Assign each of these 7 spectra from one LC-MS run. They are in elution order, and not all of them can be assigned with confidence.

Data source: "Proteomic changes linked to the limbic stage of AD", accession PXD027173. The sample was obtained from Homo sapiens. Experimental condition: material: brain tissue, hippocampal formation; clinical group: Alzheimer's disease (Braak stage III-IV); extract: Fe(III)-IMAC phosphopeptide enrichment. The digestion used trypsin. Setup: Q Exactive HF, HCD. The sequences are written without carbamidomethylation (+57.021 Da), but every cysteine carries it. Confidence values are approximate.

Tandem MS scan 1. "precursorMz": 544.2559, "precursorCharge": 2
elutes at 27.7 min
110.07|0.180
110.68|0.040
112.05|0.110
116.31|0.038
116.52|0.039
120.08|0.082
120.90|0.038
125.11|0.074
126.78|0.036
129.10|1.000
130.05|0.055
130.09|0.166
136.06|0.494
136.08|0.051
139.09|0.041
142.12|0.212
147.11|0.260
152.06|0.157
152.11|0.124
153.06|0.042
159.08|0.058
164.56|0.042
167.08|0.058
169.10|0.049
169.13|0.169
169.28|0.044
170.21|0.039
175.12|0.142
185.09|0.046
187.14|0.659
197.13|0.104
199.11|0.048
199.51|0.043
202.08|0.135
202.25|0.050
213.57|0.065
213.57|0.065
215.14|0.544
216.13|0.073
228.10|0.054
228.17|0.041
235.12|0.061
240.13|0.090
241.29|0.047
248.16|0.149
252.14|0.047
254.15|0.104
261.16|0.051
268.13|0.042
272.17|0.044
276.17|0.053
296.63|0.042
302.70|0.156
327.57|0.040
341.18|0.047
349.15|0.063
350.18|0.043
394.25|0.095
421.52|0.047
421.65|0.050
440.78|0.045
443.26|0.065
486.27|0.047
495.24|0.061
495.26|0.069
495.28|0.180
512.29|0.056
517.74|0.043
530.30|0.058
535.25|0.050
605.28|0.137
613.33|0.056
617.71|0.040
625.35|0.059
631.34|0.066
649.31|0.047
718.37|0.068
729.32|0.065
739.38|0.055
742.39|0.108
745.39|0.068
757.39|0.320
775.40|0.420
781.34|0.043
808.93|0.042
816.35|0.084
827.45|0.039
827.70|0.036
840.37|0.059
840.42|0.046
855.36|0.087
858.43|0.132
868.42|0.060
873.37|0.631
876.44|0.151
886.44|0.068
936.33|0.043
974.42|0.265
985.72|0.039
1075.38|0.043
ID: LTGSTSS[+79.9663]LNK 0.85 or LTGSTS[+79.9663]SLNK 0.10
These differ only in where the modification sits.
Monoisotopic mass: 1086.4958 Da; Error: +1.3 ppm; Cleavages seen: 6 of 9
Interpreted peaks (top candidate): 147.11 (y1); 261.16 (y2); 729.32 (y6); 816.35 (y7); 873.37 (y8); 974.42 (y9); 215.14 (b2); 129.10 (y1-H2O); 130.09 (y1-NH3); 443.26 (y4-H3PO4); 530.30 (y5-H3PO4); 631.34 (y6-H3PO4); 718.37 (y7-H3PO4); 775.40 (y8-H3PO4); 855.36 (y8-H2O); 876.44 (y9-H3PO4); 197.13 (b2-H2O); 254.15 (b3-H2O); 341.18 (b4-H2O); 187.14 (a2); 535.25 (parent-H2O++)

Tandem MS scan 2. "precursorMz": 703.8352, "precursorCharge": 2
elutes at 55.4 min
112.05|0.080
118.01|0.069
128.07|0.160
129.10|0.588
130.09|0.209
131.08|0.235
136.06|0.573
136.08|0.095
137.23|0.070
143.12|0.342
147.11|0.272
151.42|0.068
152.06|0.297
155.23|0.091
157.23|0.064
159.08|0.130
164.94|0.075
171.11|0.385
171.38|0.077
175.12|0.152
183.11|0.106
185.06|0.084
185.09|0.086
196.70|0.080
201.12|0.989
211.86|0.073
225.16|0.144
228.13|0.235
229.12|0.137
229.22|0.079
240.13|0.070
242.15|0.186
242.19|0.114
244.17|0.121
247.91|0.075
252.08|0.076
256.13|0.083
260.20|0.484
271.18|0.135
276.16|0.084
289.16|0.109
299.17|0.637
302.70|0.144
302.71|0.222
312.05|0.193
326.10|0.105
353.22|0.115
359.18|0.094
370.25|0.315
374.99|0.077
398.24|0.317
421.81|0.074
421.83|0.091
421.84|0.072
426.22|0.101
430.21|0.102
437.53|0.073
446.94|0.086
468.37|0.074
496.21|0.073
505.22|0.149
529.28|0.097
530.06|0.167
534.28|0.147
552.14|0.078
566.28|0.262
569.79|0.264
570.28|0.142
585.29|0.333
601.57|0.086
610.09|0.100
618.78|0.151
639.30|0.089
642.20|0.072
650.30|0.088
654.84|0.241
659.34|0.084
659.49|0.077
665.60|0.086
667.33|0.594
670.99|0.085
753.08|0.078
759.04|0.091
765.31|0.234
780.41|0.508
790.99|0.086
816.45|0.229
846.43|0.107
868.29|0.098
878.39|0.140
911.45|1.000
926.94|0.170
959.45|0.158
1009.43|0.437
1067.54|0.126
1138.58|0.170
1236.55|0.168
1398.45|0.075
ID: AVAGVMITAS[+79.9663]HNR 0.98
Monoisotopic mass: 1405.6537 Da; Error: +1.5 ppm; Cleavages seen: 9 of 12
Interpreted peaks: 175.12 (y1); 289.16 (y2); 426.22 (y3); 765.31 (y6); 878.39 (y7); 1009.43 (y8); 505.22 (y8++); 1236.55 (y11); 618.78 (y11++); 171.11 (b2); 242.15 (b3); 299.17 (b4); 398.24 (b5); 529.28 (b6); 566.28 (y5-H3PO4); 667.33 (y6-H3PO4); 780.41 (y7-H3PO4); 911.45 (y8-H3PO4); 496.21 (y8-H2O++); 1067.54 (y10-H3PO4); 534.28 (y10-H3PO4++); 1138.58 (y11-H3PO4); 569.79 (y11-H3PO4++); 143.12 (a2); 271.18 (a4); 370.25 (a5); 654.84 (parent-H3PO4++); 228.13 (internal VAG); 359.18 (internal AGVM)

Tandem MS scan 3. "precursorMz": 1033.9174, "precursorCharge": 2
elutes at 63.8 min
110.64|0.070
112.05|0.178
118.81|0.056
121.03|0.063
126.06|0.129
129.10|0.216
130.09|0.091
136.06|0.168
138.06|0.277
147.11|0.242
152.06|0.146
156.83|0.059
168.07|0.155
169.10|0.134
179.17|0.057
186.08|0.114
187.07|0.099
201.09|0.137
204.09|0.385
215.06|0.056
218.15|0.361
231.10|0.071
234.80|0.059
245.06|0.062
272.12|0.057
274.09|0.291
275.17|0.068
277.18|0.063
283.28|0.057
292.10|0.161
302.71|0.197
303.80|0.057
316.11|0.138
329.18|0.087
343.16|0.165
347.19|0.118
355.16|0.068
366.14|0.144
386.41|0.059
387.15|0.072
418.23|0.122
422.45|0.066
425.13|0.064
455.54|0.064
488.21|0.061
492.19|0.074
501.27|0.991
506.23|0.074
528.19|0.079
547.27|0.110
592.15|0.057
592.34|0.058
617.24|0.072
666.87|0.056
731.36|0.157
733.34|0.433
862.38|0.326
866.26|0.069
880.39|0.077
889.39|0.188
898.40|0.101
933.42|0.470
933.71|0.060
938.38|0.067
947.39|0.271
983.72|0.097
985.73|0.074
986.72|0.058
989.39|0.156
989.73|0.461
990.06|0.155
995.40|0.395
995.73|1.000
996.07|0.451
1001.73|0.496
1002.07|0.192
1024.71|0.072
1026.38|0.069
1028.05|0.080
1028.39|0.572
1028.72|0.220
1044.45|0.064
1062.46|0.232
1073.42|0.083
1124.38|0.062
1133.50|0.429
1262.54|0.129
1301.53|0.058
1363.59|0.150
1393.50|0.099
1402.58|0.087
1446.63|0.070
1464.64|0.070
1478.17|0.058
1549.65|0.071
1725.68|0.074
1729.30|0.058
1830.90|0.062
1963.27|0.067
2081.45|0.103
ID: SSPAYCTS[+79.9663]SSDITEPEQK 0.30 or SSPAYCTSS[+79.9663]SDITEPEQK 0.25 or SSPAYCTSSS[+79.9663]DITEPEQK 0.20 or SSPAYCT[+79.9663]SSSDITEPEQK 0.15
These differ only in where the modification sits.
Interpreted peaks (top candidate): 147.11 (y1); 275.17 (y2); 501.27 (y4); 731.36 (y6); 272.12 (b3); 343.16 (b4); 506.23 (b5); 129.10 (y1-H2O); 130.09 (y1-NH3); 488.21 (b5-H2O)

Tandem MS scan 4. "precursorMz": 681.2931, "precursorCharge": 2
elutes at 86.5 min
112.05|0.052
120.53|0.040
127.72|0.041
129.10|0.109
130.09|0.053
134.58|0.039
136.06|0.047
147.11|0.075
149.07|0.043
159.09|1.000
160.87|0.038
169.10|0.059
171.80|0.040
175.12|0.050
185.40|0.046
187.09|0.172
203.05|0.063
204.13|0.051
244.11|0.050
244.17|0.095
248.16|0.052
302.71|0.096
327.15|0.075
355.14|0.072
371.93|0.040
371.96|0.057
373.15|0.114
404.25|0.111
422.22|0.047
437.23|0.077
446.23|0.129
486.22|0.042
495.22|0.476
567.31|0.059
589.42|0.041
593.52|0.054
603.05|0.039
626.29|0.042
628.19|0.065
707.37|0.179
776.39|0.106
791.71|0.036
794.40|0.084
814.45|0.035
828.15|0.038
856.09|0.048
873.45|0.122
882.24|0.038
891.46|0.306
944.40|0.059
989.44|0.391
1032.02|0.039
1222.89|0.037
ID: EGWPSS[+79.9663]AYGVTK 0.90 or EGWPS[+79.9663]SAYGVTK 0.05
These differ only in where the modification sits.
Monoisotopic mass: 1360.5700 Da; Error: +1.2 ppm; Cleavages seen: 5 of 11
Interpreted peaks (top candidate): 147.11 (y1); 248.16 (y2); 404.25 (y4); 567.31 (y5); 989.44 (y9); 495.22 (y9++); 373.15 (b3); 129.10 (y1-H2O); 130.09 (y1-NH3); 707.37 (y7-H3PO4); 794.40 (y8-H3PO4); 891.46 (y9-H3PO4); 446.23 (y9-H3PO4++); 486.22 (y9-H2O++); 355.14 (b3-H2O); 244.11 (internal GW); 159.09 (Imm-W)

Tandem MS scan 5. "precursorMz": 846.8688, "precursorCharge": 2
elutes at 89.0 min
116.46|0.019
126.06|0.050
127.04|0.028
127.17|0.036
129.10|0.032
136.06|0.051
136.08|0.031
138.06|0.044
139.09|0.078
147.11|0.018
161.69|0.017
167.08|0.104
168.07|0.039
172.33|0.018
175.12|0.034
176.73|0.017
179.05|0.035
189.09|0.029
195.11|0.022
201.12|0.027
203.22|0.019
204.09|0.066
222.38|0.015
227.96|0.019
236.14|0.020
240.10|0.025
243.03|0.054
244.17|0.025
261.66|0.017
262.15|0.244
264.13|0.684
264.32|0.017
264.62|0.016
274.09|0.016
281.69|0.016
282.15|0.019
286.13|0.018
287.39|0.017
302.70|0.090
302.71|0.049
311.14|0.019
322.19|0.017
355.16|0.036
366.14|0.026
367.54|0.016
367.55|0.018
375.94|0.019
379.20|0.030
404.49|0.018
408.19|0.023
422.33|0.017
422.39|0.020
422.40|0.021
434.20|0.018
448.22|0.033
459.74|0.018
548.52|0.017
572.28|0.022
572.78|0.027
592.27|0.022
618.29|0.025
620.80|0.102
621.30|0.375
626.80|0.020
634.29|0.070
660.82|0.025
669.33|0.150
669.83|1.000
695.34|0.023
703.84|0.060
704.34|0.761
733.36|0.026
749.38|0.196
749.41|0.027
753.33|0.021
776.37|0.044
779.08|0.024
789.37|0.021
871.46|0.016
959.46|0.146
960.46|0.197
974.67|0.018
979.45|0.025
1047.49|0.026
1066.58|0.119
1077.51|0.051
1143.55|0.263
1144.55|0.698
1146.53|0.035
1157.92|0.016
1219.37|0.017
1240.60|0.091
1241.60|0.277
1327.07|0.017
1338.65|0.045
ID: STS[+79.9663]PPPSPEVWADSR 0.98
Monoisotopic mass: 1691.7192 Da; Error: +2.3 ppm; Cleavages seen: 10 of 14; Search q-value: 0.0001
Interpreted peaks: 175.12 (y1); 262.15 (y2); 448.22 (y4); 634.29 (y5); 733.36 (y6); 959.46 (y8); 1143.55 (y10); 572.28 (y10++); 1240.60 (y11); 620.80 (y11++); 669.33 (y12++); 189.09 (b2); 703.84 (y13-H3PO4++); 355.16 (b4-H3PO4); 572.78 (y10++ M+1)

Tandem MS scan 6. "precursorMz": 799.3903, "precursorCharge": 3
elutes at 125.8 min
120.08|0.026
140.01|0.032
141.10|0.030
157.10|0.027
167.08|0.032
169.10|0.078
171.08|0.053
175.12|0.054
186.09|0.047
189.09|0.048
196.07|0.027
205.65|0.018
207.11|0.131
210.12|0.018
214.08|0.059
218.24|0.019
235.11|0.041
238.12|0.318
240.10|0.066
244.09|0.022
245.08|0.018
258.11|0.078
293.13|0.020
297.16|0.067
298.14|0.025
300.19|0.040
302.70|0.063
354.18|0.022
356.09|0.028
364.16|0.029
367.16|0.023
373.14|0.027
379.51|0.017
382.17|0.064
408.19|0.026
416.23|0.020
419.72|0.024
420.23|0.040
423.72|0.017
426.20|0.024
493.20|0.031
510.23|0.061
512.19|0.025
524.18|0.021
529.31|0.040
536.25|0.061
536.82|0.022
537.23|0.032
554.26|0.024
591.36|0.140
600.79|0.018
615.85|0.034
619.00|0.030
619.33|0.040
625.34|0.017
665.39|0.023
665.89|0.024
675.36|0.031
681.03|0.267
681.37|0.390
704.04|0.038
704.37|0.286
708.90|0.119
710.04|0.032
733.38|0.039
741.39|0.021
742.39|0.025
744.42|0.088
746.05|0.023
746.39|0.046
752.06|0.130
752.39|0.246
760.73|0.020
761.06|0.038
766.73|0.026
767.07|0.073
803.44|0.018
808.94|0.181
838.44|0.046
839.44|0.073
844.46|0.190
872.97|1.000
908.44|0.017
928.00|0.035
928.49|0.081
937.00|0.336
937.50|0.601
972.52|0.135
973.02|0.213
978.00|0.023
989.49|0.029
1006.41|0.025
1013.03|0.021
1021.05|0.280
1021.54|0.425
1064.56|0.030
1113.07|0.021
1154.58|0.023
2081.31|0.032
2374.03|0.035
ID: TSS[+79.9663]PAQGAEASVSALRPDLGFVR 0.60 or TS[+79.9663]SPAQGAEASVSALRPDLGFVR 0.25 or T[+79.9663]SSPAQGAEASVSALRPDLGFVR 0.10
These differ only in where the modification sits.
Interpreted peaks (top candidate): 175.12 (y1); 591.36 (y5); 803.44 (y7); 536.82 (y9++); 615.85 (y11++); 665.39 (y12++); 708.90 (y13++); 744.42 (y14++); 808.94 (y15++); 844.46 (y16++); 872.97 (y17++); 937.00 (y18++); 972.52 (y19++); 1021.05 (y20++); 681.03 (y20+++); 189.09 (b2); 356.09 (b3); 524.18 (b5); 928.00 (y18-H2O++); 928.49 (y18-NH3++); 171.08 (b2-H2O); 258.11 (b3-H3PO4); 426.20 (b5-H3PO4); 554.26 (b6-H3PO4); 766.73 (parent-H3PO4+++); 297.16 (internal PAQ); 354.18 (internal PAQG); 120.08 (Imm-F); 665.89 (y12++ M+1); 681.37 (y20+++ M+1); 937.50 (y18++ M+1); 973.02 (y19++ M+1); 1021.54 (y20++ M+1)

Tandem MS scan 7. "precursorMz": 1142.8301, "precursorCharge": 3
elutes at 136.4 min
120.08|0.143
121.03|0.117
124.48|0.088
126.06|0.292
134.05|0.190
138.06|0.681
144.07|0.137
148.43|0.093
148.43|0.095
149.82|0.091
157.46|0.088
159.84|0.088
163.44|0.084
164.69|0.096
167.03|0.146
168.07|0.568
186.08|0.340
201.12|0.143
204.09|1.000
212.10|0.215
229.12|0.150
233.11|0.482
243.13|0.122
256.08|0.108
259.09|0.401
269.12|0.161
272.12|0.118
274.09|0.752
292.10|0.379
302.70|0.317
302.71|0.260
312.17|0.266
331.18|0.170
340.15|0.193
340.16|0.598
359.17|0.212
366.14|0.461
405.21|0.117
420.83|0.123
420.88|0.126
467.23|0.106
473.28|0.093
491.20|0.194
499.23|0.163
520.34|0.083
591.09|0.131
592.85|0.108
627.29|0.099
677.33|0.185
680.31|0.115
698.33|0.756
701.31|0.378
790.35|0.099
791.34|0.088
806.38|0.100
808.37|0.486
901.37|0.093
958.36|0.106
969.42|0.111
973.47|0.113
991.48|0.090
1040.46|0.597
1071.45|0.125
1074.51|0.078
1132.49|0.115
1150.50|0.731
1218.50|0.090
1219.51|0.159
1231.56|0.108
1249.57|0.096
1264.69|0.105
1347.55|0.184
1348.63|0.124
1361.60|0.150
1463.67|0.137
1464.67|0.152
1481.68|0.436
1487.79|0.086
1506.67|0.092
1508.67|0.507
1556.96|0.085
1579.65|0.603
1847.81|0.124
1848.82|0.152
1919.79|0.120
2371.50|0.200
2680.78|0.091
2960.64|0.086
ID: LYQSAGGMPGGMPGGFPGGGAPPSGGASS[+79.9663]GPTIEEVD 0.35 or LYQSAGGMPGGMPGGFPGGGAPPSGGAS[+79.9663]SGPTIEEVD 0.30 or LYQSAGGMPGGMPGGFPGGGAPPSGGASSGPT[+79.9663]IEEVD 0.15 or LYQSAGGMPGGMPGGFPGGGAPPS[+79.9663]GGASSGPTIEEVD 0.05
These differ only in where the modification sits.
Interpreted peaks (top candidate): 134.05 (y1); 233.11 (y2); 491.20 (y4); 1579.65 (y16); 405.21 (b3); 677.33 (b7); 808.37 (b8); 1150.50 (b12); 1361.60 (b15); 1508.67 (b16); 1847.81 (b21); 1481.68 (y16-H3PO4); 790.35 (b8-H2O); 791.34 (b8-NH3); 1132.49 (b12-H2O); 212.10 (internal PGG); 269.12 (internal PGGG); 340.16 (internal PGGGA); 359.17 (internal PGGF); 467.23 (internal PPSGGA); 120.08 (Imm-F); 1848.82 (b21 M+1)